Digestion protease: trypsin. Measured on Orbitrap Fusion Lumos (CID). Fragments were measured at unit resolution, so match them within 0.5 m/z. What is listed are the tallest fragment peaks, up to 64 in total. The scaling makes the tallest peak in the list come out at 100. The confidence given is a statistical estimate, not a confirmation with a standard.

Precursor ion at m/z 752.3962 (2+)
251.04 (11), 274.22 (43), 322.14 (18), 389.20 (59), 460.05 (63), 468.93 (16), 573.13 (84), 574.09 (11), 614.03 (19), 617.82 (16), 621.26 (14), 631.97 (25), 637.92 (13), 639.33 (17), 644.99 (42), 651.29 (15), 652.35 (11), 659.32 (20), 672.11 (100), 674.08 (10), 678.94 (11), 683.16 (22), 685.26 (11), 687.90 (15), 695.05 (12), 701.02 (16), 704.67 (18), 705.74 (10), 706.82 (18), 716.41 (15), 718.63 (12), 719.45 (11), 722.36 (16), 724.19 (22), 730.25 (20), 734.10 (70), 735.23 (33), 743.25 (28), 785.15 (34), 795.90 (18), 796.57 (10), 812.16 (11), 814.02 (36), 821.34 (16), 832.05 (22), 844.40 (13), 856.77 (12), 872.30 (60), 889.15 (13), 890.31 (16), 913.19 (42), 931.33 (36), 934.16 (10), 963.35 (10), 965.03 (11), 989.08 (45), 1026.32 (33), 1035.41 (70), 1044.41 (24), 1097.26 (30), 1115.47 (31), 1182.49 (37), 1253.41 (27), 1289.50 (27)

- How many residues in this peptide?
  A total of 13 residues.

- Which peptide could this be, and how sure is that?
  SYAFYSIVIADVR
Probability: 0.99

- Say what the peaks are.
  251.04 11 b2
274.22 43 y2
322.14 18 b3
389.20 59 y3
460.05 63 y4
468.93 16 b4
573.13 84 y5
574.09 11 y5 iso1
614.03 19 b5-H2O
617.82 16 n/a
621.26 14 n/a
631.97 25 b5
637.92 13 n/a
639.33 17 n/a
644.99 42 n/a
651.29 15 n/a
652.35 11 n/a
659.32 20 n/a
672.11 100 y6
674.08 10 n/a
678.94 11 n/a
683.16 22 n/a
685.26 11 n/a
687.90 15 n/a
695.05 12 n/a
701.02 16 b6-H2O
704.67 18 n/a
705.74 10 n/a
706.82 18 n/a
716.41 15 n/a
718.63 12 n/a
719.45 11 n/a
722.36 16 n/a
724.19 22 n/a
730.25 20 n/a
734.10 70 n/a
735.23 33 n/a
743.25 28 prec-H2O 2+
785.15 34 y7
795.90 18 n/a
796.57 10 n/a
812.16 11 n/a
814.02 36 n/a
821.34 16 n/a
832.05 22 b7
844.40 13 n/a
856.77 12 n/a
872.30 60 y8
889.15 13 n/a
890.31 16 n/a
913.19 42 b8-H2O
931.33 36 b8
934.16 10 n/a
963.35 10 n/a
965.03 11 n/a
989.08 45 n/a
1026.32 33 b9-H2O
1035.41 70 y9
1044.41 24 b9
1097.26 30 n/a
1115.47 31 b10
1182.49 37 y10
1253.41 27 y11
1289.50 27 n/a

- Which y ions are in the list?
  y2, y3, y4, y5, y6, y7, y8, y9, y10 and y11.